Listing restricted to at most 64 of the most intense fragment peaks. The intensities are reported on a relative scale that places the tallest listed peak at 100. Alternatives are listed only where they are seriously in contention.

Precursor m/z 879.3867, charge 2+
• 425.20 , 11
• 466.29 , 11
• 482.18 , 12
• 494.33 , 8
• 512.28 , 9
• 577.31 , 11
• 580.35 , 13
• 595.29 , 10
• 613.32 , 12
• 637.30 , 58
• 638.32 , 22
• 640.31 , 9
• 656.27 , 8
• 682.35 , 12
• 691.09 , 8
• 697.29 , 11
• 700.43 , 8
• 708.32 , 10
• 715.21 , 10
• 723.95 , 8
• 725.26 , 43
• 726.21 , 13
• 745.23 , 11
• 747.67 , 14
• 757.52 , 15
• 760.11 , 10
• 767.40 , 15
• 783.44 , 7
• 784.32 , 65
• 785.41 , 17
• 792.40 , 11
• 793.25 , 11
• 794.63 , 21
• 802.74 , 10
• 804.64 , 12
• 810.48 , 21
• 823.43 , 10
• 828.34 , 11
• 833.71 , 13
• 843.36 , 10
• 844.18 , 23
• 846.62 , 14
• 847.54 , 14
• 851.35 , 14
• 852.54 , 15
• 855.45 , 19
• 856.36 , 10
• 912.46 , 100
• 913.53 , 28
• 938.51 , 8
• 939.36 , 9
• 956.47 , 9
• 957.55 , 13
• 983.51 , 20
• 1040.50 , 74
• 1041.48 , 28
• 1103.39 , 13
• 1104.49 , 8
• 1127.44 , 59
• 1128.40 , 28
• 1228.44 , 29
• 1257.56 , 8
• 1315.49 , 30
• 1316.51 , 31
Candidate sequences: {"IGGGGTSTSGAGAFGNMC[+57.0215]R": 0.99}
Modifications: carbamidomethylation on C18; Calculated monoisotopic mass: 1756.7621 Da; Precursor error: -1.9 ppm; Cleavages seen: 12 of 18; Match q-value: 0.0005; Observed mass: 1756.759 Da; Residues whose order the peaks leave open: I1-G2, G3-T6, M17-R19
Annotation:
• 425.20 , 11 = b6-18
• 466.29 , 11 = y3
• 482.18 , 12 = n/a
• 494.33 , 8 = n/a
• 512.28 , 9 = b7-18
• 577.31 , 11 = n/a
• 580.35 , 13 = y4
• 595.29 , 10 = n/a
• 613.32 , 12 = b8-18
• 637.30 , 58 = y5
• 638.32 , 22 = y5 iso1
• 640.31 , 9 = n/a
• 656.27 , 8 = n/a
• 682.35 , 12 = n/a
• 691.09 , 8 = n/a
• 697.29 , 11 = n/a
• 700.43 , 8 = n/a
• 708.32 , 10 = n/a
• 715.21 , 10 = n/a
• 723.95 , 8 = n/a
• 725.26 , 43 = n/a
• 726.21 , 13 = n/a
• 745.23 , 11 = n/a
• 747.67 , 14 = n/a
• 757.52 , 15 = n/a
• 760.11 , 10 = n/a
• 767.40 , 15 = n/a
• 783.44 , 7 = n/a
• 784.32 , 65 = y6
• 785.41 , 17 = y6 iso1
• 792.40 , 11 = n/a
• 793.25 , 11 = n/a
• 794.63 , 21 = y17^2+
• 802.74 , 10 = n/a
• 804.64 , 12 = n/a
• 810.48 , 21 = n/a
• 823.43 , 10 = n/a
• 828.34 , 11 = b11-18
• 833.71 , 13 = n/a
• 843.36 , 10 = n/a
• 844.18 , 23 = n/a
• 846.62 , 14 = n/a
• 847.54 , 14 = n/a
• 851.35 , 14 = n/a
• 852.54 , 15 = n/a
• 855.45 , 19 = y7
• 856.36 , 10 = y7 iso1
• 912.46 , 100 = y8
• 913.53 , 28 = y8 iso1
• 938.51 , 8 = n/a
• 939.36 , 9 = n/a
• 956.47 , 9 = b13-18
• 957.55 , 13 = n/a
• 983.51 , 20 = y9
• 1040.50 , 74 = y10
• 1041.48 , 28 = y10 iso1
• 1103.39 , 13 = n/a
• 1104.49 , 8 = n/a
• 1127.44 , 59 = y11
• 1128.40 , 28 = y11 iso1
• 1228.44 , 29 = y12
• 1257.56 , 8 = n/a
• 1315.49 , 30 = y13
• 1316.51 , 31 = y13 iso1

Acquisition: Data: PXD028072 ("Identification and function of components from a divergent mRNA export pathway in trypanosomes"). Species of origin: Trypanosoma cruzi Dm28c. Sample details: strain: Dm28c; treatment: pull-down bait TceIF4AIII. The sample was digested using trypsin. The data come from LTQ Orbitrap XL ETD. Fragment m/z values are accurate only to about 0.5.